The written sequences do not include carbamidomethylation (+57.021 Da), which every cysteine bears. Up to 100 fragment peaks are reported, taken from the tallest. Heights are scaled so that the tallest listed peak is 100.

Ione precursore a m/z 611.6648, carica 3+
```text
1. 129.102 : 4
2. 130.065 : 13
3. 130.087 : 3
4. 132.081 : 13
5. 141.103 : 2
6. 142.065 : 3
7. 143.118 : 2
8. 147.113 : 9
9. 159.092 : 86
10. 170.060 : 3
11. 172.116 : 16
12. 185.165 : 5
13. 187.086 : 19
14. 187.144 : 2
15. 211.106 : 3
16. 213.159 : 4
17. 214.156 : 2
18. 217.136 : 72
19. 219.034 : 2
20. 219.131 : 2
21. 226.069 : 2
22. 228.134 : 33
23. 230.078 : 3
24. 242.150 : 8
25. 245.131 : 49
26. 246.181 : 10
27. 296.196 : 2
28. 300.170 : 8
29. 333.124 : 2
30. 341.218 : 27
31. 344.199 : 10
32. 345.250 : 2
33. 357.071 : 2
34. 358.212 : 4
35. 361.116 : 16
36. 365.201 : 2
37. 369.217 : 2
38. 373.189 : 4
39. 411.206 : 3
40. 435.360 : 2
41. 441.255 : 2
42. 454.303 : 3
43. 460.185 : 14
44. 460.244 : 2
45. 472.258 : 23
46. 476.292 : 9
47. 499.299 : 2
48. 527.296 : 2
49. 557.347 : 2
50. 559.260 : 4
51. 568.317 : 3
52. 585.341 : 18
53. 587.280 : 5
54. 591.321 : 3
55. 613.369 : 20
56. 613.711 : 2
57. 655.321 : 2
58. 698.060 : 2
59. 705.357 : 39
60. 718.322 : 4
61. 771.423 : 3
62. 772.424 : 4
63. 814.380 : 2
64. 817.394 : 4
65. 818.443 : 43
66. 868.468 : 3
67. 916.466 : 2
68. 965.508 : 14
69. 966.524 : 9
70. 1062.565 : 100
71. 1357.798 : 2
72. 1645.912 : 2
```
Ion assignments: 1062.565 y9 | 159.092 imm W | 217.136 a2 | 245.131 b2 | 818.443 y7 | 705.357 y6 | 228.134 int(VQ) | 341.218 int(IVQ) | 472.258 b4 | 585.341 b5 | 361.116 int(NDM) | 965.508 y8 | 460.185 int(NDMV) | 246.181 y2 | 344.199 b3 | 147.113 y1 | 476.292 y4 | 242.150 int(QL) | 300.170 int(LW) | 587.280 int(PFIND) | 185.165 int(IV-CO) | 358.212 int(PFI) | 129.102 y1-H2O | 718.322 int(PFINDM) | 213.159 int(IV) | 454.303 int(IVQL) | 130.087 y1-NH3 | 568.317 b5-NH3 | 771.423 b6 | 591.321 y5 | 230.078 int(ND) | 868.468 b7 | 527.296 int(VQLW) | 557.347 a5 | 214.156 int(QL-CO) | 345.250 y3
Peptide: MIVQLWPFINDMVVK - very strong, 99%
Mods: none | Molecular formula: C87H137N19O20S2 | Bonds covered: 13 of 14 | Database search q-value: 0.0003 | Residues the ladder does not order: M1-I2

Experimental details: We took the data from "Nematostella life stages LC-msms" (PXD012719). The sample comes from Nematostella vectensis. Proteins were proteolysed with trypsin. The peptides were measured on Q Exactive. Fragment m/z values are singly charged equivalents where a charge could be assigned, and as recorded otherwise.